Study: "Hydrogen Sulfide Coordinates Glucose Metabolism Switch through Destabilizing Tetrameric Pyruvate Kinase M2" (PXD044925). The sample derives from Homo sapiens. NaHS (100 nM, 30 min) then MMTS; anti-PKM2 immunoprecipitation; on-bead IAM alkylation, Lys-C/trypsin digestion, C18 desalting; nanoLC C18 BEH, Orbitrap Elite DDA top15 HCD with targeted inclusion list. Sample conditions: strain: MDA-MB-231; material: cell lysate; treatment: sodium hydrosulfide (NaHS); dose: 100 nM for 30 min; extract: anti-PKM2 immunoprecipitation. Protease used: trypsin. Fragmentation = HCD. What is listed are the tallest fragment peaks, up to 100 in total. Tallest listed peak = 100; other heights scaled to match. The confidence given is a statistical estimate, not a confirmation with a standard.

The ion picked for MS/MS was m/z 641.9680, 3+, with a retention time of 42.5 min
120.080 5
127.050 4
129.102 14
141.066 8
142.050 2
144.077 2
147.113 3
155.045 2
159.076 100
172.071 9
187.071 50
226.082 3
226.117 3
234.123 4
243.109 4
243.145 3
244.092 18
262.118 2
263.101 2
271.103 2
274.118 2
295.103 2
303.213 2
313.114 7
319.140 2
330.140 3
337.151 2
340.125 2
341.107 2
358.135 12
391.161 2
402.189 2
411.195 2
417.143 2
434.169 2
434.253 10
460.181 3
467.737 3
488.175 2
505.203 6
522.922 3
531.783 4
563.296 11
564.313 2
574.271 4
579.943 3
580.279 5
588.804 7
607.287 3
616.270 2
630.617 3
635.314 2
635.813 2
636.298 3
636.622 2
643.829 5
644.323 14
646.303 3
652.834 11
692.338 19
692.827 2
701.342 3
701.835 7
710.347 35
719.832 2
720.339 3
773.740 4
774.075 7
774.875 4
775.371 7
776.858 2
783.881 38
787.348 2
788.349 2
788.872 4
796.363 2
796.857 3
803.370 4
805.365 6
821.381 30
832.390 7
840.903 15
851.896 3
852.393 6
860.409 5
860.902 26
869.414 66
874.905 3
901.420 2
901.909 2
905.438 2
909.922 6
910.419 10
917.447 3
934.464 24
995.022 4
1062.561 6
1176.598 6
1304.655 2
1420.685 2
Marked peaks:
ion	m/z
Imm-F	120.080
y1-H2O	129.102
int(GN-CO)	144.077
y1	147.113
a2	159.076
int(GN)	172.071
b2	187.071
b3-H2O	226.082
int(NF-CO)	234.123
int(QN)	243.109
int(NK)	243.145
b3	244.092
int(NF)	262.118
int(FD)	263.101
y2	303.213
int(GNF)	319.140
a4	330.140
b4-H2O	340.125
b4-NH3	341.107
b4	358.135
int(FDQ)	391.161
y6-H2O^2	402.189
y6^2	411.195
int(GNFD)	434.169
y3	434.253
y7^2	467.737
b5-NH3	488.175
b5	505.203
y8^2	531.783
y4	563.296
y14^3	579.943
y14^3 M+1	580.279
y9^2	588.804
y10-H2O^2	643.829
y10-NH3^2	644.323
y10^2	652.834
y5	692.338
y11-H2O^2	701.342
y11-NH3^2	701.835
y11^2	710.347
y12-H2O^2	774.875
y12-NH3^2	775.371
y12^2	783.881
y6-H2O	803.370
y6	821.381
y13-NH3^2	832.390
y13^2	840.903
y14-H2O^2	860.409
y14-NH3^2	860.902
y14^2	869.414
y7	934.464
y8	1062.561
y9	1176.598
y10	1304.655
Best match: DAGNFDQNKLEEEMRK (confident)
Molecular formula: C79H126N24O30S; Calculated mass: 1922.8792 Da; Bonds covered: 14 of 15; Source protein: Probable ATP-dependent RNA helicase DDX46 (DDX46, Q7L014); Position in protein: 147-162; Species: Homo sapiens; Precursor neutral mass: 1922.882 Da; Order taken from the database: D1-A2